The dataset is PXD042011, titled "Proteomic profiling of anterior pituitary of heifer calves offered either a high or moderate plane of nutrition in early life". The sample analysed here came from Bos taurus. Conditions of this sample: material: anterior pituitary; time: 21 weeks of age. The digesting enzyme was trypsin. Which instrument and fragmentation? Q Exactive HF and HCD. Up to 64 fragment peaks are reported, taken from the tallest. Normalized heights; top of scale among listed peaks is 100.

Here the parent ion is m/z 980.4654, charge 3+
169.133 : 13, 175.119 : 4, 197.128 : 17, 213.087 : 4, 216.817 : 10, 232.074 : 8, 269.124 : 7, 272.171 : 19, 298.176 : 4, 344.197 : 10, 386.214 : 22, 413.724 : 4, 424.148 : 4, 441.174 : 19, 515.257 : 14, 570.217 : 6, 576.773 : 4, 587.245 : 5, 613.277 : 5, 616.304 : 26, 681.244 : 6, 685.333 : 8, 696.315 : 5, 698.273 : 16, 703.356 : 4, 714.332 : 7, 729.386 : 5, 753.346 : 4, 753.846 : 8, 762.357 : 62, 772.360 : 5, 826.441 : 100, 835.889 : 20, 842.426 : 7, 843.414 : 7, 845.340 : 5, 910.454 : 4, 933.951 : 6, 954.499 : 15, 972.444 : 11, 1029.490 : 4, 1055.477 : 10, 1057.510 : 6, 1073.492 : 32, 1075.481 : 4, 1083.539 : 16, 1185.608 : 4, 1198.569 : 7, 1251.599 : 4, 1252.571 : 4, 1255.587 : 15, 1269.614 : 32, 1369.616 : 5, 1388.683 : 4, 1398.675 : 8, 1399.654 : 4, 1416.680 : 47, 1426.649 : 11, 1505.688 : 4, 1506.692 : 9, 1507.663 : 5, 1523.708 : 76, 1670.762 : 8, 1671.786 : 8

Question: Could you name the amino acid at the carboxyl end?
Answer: R, arginine.

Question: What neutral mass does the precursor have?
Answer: 2938.374 Da, the result of (m/z minus 1.00728) times 3.

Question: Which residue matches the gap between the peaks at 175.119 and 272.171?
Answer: The distance between the peaks is 97.052, which fits the residue mass of proline (P), 97.053.

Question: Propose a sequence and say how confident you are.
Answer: AC[Carbamidomethyl]KPDLSAETPVFPGNGDEQPLTENPR
Estimated confidence: 99%

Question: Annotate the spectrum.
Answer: 169.133 PV-CO internal, 175.119 y1, 197.128 PV internal, 213.087 PD internal, 232.074 b2, 269.124 PGN internal, 272.171 y2, 298.176 TPV internal, 344.197 PVF internal, 386.214 y3, 413.724 y7++, 441.174 PGNGD internal, 515.257 y4, 570.217 PGNGDE internal, 576.773 b11-H2O++, 613.277 PDLSAE internal, 616.304 y5, 685.333 b6, 729.386 y6, 753.346 y14-H2O++, 753.846 y14-NH3++, 762.357 y14++, 772.360 b7, 826.441 y7, 835.889 y15++, 933.951 y17++, 954.499 y8, 972.444 b9, 1055.477 b10-H2O, 1073.492 b10, 1083.539 y9, 1198.569 y10, 1251.599 b12-H2O, 1255.587 y11, 1269.614 b12, 1388.683 a13, 1398.675 b13-H2O, 1399.654 b13-NH3, 1416.680 b13, 1426.649 y13, 1505.688 y14-H2O, 1506.692 y14-NH3, 1523.708 y14, 1670.762 y15

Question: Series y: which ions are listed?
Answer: y1, y2, y3, y4, y5, y6, y7, y8, y9, y10, y11, y13, y14, y15 and y17.

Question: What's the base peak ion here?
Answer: Assignment for m/z 826.441: y7, i.e. the last 7 residues (PLTENPR), charge 1+.

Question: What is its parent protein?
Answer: Pro-opiomelanocortin (POMC, P01190), residues 49 to 75; it is shared, with other genes numbering 1.